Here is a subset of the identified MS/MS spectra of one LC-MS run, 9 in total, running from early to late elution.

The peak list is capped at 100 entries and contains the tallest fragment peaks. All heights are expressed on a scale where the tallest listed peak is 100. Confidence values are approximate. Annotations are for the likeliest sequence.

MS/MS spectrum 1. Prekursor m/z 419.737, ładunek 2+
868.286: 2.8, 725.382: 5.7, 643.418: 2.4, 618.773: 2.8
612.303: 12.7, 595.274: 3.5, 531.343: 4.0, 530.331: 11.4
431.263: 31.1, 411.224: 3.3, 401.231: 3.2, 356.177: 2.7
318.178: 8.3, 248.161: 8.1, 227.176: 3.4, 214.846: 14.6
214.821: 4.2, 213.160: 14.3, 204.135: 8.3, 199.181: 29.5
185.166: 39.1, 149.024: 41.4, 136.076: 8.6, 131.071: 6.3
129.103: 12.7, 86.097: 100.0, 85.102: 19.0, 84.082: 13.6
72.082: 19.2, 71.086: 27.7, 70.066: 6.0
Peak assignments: 84.082 imm(K-17) | 86.097 imm(L/I) | 129.103 y1-18 | 136.076 imm(Y) | 199.181 a2 | 227.176 b2 | 248.161 y2 | 411.224 y3 | 595.274 y5-17 | 612.303 y5 | 725.382 y6
Candidate: IINSYTK [high, 95%]
Order taken from the database: N3-S4, T6-K7

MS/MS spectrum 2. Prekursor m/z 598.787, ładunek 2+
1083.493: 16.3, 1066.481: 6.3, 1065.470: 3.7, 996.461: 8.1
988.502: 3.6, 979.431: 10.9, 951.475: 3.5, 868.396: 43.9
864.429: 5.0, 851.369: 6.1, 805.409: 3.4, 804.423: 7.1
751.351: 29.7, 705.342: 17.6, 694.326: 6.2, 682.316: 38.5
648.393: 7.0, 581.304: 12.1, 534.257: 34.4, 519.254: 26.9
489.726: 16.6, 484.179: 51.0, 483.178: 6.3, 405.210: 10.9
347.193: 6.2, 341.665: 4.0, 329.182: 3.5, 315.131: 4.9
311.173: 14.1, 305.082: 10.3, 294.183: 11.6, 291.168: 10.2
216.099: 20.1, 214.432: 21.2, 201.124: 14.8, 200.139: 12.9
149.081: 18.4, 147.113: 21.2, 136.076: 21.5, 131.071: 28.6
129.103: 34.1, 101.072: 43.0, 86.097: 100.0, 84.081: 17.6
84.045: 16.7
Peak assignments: 84.045 imm(Q-17) | 84.081 imm(K-17) | 86.097 imm(L/I) | 101.072 imm(Q) | 129.103 y1-18 | 136.076 imm(Y) | 147.113 y1 | 201.124 b2 | 216.099 internal SQ | 291.168 y3 | 311.173 b3-18 | 329.182 b3 | 341.665 y6^2 | 405.210 y4 | 489.726 y8-18^2 | 519.254 y5 | 682.316 y6 | 851.369 y7-17 | 868.396 y7 | 979.431 y8-17 | 996.461 y8 | 1065.470 y9-18 | 1083.493 y9
Candidate: ISQWYNNSGK [very high, 99%]
Order taken from the database: S8-G9

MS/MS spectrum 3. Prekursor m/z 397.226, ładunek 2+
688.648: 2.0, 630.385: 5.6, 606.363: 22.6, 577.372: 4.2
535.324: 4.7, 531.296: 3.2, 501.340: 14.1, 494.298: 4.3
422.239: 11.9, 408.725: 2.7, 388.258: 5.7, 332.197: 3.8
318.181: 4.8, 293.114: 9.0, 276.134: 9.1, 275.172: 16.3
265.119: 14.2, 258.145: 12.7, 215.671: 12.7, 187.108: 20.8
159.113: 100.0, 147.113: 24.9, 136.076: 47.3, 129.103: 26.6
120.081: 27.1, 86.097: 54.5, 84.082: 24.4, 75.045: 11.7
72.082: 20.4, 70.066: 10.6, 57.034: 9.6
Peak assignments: 84.082 imm(K-17) | 86.097 imm(L/I) | 129.103 y1-18 | 136.076 imm(Y) | 147.113 y1 | 258.145 y3-17 | 265.119 a2 | 275.172 y3 | 293.114 b2 | 388.258 y4 | 501.340 y5 | 630.385 y6
Candidate: YEILGAK [very high, 99%]
Order taken from the database: G5-A6

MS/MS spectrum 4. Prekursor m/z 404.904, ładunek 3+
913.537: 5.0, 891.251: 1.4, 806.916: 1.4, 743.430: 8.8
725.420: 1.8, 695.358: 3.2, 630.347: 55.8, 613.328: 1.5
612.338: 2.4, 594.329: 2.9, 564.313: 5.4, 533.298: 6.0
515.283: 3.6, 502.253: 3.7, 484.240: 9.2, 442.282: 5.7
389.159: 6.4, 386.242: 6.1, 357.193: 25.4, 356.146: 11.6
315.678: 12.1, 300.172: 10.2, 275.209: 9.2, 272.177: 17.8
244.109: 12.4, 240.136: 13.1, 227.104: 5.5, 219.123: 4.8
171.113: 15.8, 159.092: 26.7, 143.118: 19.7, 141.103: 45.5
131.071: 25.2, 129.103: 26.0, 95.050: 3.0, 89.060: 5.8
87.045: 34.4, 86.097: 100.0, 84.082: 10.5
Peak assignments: 84.082 imm(K-17) | 86.097 imm(L/I) | 129.103 y1-18 | 143.118 internal GL-28 | 159.092 imm(W) | 171.113 internal GL | 227.104 internal PE | 244.109 internal WG | 272.177 a2 | 275.209 y2 | 300.172 b2 | 315.678 y5^2 | 356.146 internal PEE | 357.193 b3 | 386.242 y3-18 | 484.240 internal PEEK | 515.283 y4-18 | 533.298 y4 | 612.338 y5-18 | 630.347 y5 | 725.420 y6-18 | 743.430 y6 | 913.537 y8
Candidate: LWGLLPEEKK [very high, 99%]
Order taken from the database: L1-W2

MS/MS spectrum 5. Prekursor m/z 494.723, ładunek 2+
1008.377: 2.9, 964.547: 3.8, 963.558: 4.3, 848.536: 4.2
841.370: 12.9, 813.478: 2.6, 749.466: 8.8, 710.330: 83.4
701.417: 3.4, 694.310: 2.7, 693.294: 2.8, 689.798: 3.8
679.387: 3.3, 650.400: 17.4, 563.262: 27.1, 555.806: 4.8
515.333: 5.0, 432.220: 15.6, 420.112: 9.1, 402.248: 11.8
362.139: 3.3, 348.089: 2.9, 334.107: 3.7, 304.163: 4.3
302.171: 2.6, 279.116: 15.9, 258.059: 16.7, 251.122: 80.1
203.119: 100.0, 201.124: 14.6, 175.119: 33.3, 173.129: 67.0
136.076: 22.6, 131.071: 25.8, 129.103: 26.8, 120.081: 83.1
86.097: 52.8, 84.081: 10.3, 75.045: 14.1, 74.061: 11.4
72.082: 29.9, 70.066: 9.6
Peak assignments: 120.081 imm(F) | 175.119 y1 | 251.122 a2 | 279.116 b2 | 304.163 y2 | 432.220 y3 | 563.262 y4 | 710.330 y5 | 841.370 y6
Candidate: FMFMQER [very high, 99%]
Order taken from the database: none

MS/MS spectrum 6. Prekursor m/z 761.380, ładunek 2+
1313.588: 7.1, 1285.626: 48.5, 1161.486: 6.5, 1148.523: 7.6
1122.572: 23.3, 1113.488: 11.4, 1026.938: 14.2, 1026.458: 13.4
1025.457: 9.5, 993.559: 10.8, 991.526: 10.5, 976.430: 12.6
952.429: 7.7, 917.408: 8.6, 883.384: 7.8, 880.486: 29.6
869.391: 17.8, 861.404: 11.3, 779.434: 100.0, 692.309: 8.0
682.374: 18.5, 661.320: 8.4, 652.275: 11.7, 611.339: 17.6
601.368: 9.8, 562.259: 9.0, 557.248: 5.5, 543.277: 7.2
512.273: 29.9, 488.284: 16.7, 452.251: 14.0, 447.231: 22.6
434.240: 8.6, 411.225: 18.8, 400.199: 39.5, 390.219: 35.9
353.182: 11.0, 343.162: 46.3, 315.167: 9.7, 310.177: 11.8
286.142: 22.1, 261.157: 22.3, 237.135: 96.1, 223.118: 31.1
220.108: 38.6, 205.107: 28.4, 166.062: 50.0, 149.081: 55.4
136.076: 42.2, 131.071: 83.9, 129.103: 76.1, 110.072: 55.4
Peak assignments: 110.072 imm(H) | 129.103 y1-18 | 136.076 imm(Y) | 237.135 b2 | 261.157 y2 | 400.199 b3 | 488.284 y5 | 601.368 y6 | 991.526 y9 | 1122.572 y10 | 1148.523 b10 | 1285.626 y11
Candidate: VHYMNEFLGGINK [very high, 99%]
Order taken from the database: V1-H2, N5-F7, N12-K13

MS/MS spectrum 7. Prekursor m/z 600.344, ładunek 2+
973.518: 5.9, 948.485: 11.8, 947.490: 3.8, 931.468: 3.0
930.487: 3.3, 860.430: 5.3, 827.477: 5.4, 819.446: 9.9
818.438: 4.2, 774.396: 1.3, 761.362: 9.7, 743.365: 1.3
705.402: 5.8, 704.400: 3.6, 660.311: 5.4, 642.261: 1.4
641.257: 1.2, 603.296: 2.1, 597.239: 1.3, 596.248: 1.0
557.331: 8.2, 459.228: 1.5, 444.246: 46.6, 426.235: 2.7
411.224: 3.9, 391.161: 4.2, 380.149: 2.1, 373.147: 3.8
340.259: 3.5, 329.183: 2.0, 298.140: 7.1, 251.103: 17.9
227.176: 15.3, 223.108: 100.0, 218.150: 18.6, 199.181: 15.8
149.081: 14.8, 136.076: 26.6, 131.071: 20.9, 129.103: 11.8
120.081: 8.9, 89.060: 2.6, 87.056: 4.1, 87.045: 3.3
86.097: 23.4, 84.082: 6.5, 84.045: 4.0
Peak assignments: 84.082 imm(K-17) | 86.097 imm(L/I) | 87.056 imm(N) | 129.103 y1-18 | 199.181 a2 | 227.176 b2 | 340.259 b3 | 603.296 y6 | 660.311 y7 | 761.362 y8 | 860.430 y9 | 973.518 y10
Candidate: LIIVTGPNMGGK [high, 90%]
Order taken from the database: P7-K12
Further peaks fit a co-eluting peptide: SYENFLPEAK [z=2] - 218.150 y2 | 251.103 b2 | 444.246 y4 | 557.331 y5 | 641.257 b5 | 704.400 y6 | 818.438 y7 | 947.490 y8

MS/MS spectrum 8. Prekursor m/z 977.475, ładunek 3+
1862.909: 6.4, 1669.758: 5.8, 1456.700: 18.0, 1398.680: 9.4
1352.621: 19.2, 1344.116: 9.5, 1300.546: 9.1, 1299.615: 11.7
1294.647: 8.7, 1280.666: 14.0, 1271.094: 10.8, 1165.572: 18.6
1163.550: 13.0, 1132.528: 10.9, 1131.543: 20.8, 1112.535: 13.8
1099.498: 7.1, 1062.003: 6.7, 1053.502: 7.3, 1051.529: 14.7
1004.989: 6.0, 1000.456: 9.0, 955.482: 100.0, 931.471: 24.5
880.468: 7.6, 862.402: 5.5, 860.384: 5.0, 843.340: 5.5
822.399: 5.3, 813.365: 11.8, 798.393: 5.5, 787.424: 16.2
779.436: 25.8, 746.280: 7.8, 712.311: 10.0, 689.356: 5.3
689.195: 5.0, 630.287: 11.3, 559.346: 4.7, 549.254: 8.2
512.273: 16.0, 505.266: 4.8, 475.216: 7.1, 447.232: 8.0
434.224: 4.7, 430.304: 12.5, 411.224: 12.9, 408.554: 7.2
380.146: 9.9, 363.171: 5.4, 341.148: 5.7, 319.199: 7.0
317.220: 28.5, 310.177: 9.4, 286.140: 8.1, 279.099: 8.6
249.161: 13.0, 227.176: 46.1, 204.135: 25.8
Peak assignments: 204.135 y2 | 227.176 b2 | 317.220 y3 | 380.146 internal YDT | 430.304 y4 | 505.266 b4 | 559.346 y5 | 689.356 b6-18 | 787.424 y7 | 931.471 y15^2 | 1004.989 y16^2 | 1051.529 y9 | 1053.502 y17-17^2 | 1062.003 y17^2 | 1112.535 y18^2 | 1165.572 y10 | 1271.094 y21^2 | 1344.116 y22-17^2 | 1352.621 y22^2 | 1456.700 y12
Candidate: ILYDTTTNFYNKYQNTYNNEILGK [very high, 99%]
Order taken from the database: Y10-K12, Y13-Q14, T16-Y17, G23-K24

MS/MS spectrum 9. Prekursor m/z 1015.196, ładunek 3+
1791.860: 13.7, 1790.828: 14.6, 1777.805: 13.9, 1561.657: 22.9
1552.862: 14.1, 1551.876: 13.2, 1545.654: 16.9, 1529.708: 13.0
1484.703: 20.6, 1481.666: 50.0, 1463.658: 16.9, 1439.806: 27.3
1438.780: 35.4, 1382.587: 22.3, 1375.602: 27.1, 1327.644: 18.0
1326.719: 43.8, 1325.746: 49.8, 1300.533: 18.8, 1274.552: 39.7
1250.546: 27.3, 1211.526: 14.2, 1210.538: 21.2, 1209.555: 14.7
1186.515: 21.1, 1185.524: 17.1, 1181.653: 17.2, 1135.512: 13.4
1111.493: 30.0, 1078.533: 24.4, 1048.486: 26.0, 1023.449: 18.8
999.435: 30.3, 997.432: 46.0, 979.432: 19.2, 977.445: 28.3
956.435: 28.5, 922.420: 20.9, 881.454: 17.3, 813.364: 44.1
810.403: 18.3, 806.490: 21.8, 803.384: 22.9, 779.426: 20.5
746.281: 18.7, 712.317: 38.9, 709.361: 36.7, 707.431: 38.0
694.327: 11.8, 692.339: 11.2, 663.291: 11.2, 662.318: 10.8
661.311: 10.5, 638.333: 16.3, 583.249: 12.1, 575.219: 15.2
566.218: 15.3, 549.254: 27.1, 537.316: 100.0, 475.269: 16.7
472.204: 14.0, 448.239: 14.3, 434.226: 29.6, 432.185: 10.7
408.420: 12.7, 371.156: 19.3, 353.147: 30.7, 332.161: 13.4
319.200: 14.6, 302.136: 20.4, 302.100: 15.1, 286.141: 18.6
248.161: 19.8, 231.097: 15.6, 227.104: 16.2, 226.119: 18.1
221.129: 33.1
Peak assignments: 537.316 y5 | 707.431 y7 | 803.384 b14^2 | 806.490 y8 | 977.445 b8 | 1048.486 b9 | 1135.512 b10 | 1181.653 y11 | 1250.546 b11 | 1325.746 y13 | 1438.780 y14 | 1551.876 y15
Candidate: VFQGEREMASDNKLLGSFDLVGIPPAPR [high, 90%]
Order taken from the database: V1-M8, N12-K13, G16-S17, F18-L20, G22-I23, P24-R28

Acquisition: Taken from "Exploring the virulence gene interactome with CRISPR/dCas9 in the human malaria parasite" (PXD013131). Organism: Plasmodium falciparum 3D7. Formaldehyde cross-linked ring-stage parasites, nuclear chromatin sonicated, anti-HA immunoprecipitation of dCas9-3HA, on-bead trypsin/LysC digestion, C18 StageTip desalting; nanoLC-MS/MS data-dependent label-free on Q Exactive HF-X. Conditions of this sample: strain: 3D7. Digest: trypsin. Spectra from Q Exactive HF-X, fragmentation method HCD.